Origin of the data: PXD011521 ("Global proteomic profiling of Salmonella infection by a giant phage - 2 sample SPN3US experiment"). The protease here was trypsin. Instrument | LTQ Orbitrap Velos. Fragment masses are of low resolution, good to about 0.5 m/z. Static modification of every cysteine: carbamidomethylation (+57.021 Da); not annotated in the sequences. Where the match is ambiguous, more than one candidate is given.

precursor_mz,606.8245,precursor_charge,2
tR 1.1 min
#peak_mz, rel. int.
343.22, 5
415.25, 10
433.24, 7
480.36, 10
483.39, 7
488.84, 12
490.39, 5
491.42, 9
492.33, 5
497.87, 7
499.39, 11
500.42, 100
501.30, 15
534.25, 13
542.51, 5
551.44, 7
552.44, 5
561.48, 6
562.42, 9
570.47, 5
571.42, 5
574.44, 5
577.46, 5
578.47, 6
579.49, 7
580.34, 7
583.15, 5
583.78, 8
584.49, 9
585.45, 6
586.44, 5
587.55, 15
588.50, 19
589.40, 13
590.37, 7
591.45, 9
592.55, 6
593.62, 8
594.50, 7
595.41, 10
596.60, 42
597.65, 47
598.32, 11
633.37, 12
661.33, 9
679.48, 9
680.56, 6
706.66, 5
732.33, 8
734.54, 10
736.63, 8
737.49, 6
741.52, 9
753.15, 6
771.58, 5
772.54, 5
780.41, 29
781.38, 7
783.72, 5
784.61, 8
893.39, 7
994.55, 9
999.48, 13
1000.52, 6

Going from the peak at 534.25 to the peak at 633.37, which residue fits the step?
The peaks are 99.12 apart, matching valine (V) with residue mass 99.07.

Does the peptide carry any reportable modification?
No.

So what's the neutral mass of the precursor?
1211.634 Da, which is the difference m/z − 1.00728 multiplied by 2.

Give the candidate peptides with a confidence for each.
{"AFTIFVCNLK": "99%"}

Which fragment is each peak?
597.65 -> prec-H2O++, 780.41 -> y(6)+, 534.25 -> y(4)+, 633.37 -> y(5)+, 415.25 -> b(4)-H2O+, 562.42 -> b(5)-H2O+ or y(9)-H2O++, 661.33 -> b(6)-H2O+, 679.48 -> b(6)+, 994.55 -> y(8)+, 580.34 -> b(5)+, 893.39 -> y(7)+, 433.24 -> b(4)+, 781.38 -> y(6)+ isotope

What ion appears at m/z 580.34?
m/z 580.34 corresponds to b(5)+, i.e. the first 5 residues (AFTIF), charge 1+.

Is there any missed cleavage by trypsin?
None present.